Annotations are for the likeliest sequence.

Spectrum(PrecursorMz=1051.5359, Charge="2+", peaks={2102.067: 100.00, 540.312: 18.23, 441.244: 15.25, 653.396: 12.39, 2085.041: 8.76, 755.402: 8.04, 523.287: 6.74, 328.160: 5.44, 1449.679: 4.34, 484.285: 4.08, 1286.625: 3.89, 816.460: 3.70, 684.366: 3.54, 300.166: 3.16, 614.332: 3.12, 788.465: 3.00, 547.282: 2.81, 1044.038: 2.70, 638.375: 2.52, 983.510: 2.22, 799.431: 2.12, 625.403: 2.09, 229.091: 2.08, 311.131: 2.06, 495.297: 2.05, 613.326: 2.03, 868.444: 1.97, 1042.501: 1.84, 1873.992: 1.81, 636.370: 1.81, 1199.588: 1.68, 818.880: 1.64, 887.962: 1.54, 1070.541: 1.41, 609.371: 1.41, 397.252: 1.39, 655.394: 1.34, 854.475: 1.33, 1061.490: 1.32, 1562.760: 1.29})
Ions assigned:
- 397.25: y3 +HLK
- 484.29: y4 +S
- 613.33: y5 +E
- 684.37: y6 +A
- 755.40: y7 +A
- 854.48: y8 +V
- 983.51: y9 +E
- 1070.54: y10 +S
- 1199.59: y11 +E
- 1286.63: y12 +S
- 1449.68: y13 +Y
- 1562.76: y14 +L
- 887.96: y16++ +LV
- 1873.99: y17 +V
- 229.09: b2 +NN
- 328.16: b3 +V
- 441.24: b4 +L
- 540.31: b5 +V
- 653.40: b6 +L
- 816.46: b7 +Y
- 311.13: b3-NH3
- 523.29: b5-NH3
- 636.37: b6-NH3
- 799.43: b7-NH3
- 300.17: a3
- 625.40: a6
- 788.47: a7
- 2102.07: prec
Top hit: NNVLVLYSESEVAAESHLK
Reliability: secure
Modified residues: none | Error: -5.7 ppm | Explained intensity: 87% | Bonds covered: 15 of 18 | From protein: Protein disulfide-isomerase A5 (Pdia5, Q921X9) | Observed mass: 2101.057 Da | Residues the ladder does not order: H17-K19

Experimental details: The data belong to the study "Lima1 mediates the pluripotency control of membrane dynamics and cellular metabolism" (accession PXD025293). Species: Mus musculus. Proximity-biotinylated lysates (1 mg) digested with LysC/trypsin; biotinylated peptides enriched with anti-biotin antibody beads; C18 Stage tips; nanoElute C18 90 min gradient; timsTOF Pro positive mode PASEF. Sample details: treatment: proximity-dependent biotinylation of Lima1 interactors; extract: anti-biotin antibody enrichment of biotinylated peptides. Enzyme: trypsin. Instrument: timsTOF Pro. Peaks come from MaxQuant's processed lists, in which most multiply charged fragments are given as 1+.